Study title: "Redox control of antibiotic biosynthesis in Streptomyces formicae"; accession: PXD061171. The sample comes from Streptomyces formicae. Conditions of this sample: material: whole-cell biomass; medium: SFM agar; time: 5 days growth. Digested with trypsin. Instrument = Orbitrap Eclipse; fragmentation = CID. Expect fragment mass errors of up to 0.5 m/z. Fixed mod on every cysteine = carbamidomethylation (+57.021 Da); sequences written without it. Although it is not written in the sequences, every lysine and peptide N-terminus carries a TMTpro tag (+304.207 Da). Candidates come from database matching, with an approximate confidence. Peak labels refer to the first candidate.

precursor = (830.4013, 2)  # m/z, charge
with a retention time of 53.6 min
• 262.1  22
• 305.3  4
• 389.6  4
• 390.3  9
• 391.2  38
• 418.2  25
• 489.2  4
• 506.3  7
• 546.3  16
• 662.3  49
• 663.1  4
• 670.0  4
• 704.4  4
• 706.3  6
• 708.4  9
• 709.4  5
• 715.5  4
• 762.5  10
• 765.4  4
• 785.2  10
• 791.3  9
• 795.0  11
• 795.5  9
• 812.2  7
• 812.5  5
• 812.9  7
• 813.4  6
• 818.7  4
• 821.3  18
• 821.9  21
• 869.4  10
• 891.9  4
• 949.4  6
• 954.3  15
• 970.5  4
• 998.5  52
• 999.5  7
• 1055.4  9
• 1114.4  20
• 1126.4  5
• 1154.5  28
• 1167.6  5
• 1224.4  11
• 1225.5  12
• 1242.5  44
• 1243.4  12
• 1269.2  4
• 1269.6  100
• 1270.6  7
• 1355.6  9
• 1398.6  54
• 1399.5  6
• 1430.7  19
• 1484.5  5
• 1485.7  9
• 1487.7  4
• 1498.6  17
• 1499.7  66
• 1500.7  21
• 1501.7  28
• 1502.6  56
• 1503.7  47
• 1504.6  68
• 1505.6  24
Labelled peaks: 262.1 y2, 390.3 a1, 391.2 y3, 418.2 b1, 489.2 y4-NH3, 506.3 y4, 546.3 b2, 662.3 y6, 663.1 y6 M+1, 706.3 b3, 791.3 y7, 821.3 precursor-H2O^2, 869.4 b4, 954.3 y8, 970.5 a5, 998.5 b5, 999.5 b5 M+1, 1055.4 b6, 1114.4 y9, 1154.5 b7, 1224.4 y10-H2O, 1225.5 y10-NH3, 1242.5 y10, 1243.4 y10 M+1, 1269.6 b8, 1270.6 b8 M+1, 1398.6 b9, 1399.5 b9 M+1, 1485.7 b10
First choice: LQCYEGVDESR
Match probability: 0.99
Mods: only the fixed ones; Monoisotopic mass: 1658.7895 Da; Share of listed intensity explained: 54%; Bonds covered: 10 of 10; Neutral mass: 1658.788 Da; Stretches of unproven order: none